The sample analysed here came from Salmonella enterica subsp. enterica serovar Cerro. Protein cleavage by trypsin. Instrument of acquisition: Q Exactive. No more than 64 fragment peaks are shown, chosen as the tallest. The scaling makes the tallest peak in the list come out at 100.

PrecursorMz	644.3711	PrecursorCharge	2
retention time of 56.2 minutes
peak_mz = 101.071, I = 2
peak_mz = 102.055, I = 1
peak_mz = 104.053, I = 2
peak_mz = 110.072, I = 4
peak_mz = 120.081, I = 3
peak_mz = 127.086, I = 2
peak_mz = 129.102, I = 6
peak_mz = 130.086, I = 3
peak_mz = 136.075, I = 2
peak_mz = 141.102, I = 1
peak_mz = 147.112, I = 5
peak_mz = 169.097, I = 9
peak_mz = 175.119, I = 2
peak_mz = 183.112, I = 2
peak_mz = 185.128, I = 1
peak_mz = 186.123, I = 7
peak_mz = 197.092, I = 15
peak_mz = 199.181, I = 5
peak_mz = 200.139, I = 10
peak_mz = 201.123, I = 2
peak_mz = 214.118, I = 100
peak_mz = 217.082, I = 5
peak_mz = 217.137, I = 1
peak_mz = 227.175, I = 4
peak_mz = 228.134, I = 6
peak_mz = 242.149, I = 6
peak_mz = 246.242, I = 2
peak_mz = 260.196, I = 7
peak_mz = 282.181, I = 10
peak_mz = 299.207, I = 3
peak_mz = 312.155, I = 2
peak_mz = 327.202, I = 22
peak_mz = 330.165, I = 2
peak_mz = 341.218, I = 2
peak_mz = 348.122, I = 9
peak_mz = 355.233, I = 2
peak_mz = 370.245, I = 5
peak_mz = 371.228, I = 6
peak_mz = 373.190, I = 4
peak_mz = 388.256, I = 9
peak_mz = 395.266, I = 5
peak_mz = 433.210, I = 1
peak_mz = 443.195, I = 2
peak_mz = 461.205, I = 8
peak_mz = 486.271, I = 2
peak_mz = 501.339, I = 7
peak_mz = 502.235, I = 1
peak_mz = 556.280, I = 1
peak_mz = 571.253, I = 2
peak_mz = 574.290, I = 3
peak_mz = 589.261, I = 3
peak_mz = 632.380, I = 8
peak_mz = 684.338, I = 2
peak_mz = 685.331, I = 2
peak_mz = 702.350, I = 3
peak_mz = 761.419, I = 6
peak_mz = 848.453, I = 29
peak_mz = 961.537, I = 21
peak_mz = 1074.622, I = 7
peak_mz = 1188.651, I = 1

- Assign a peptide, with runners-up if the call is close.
  VNILSEMLQLK
Confidence in the match: 99%

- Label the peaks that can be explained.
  {"147.112": "y1+", "260.196": "y2+", "388.256": "y3+", "501.339": "y4+", "632.380": "y5+", "761.419": "y6+", "848.453": "y7+", "961.537": "y8+", "1074.622": "y9+", "214.118": "b2+", "327.202": "b3+", "129.102": "y1-H2O+", "130.086": "y1-NH3+", "370.245": "y3-H2O+", "371.228": "y3-NH3+", "197.092": "b2-NH3+", "186.123": "a2+", "299.207": "a3+", "183.112": "int(LS-H2O)", "199.181": "int(IL-CO)", "200.139": "int(NI-CO)", "201.123": "int(LS)", "217.082": "int(SE)", "227.175": "int(IL)", "228.134": "int(NI)", "242.149": "int(LQ)", "312.155": "int(LSE-H2O)", "330.165": "int(LSE)", "341.218": "int(NIL)", "348.122": "int(SEM)", "355.233": "int(LQL)", "373.190": "int(MLQ)", "461.205": "int(LSEM)", "486.271": "int(MLQL)", "502.235": "int(EMLQ)", "101.071": "immonium Q", "102.055": "immonium E", "104.053": "immonium M"}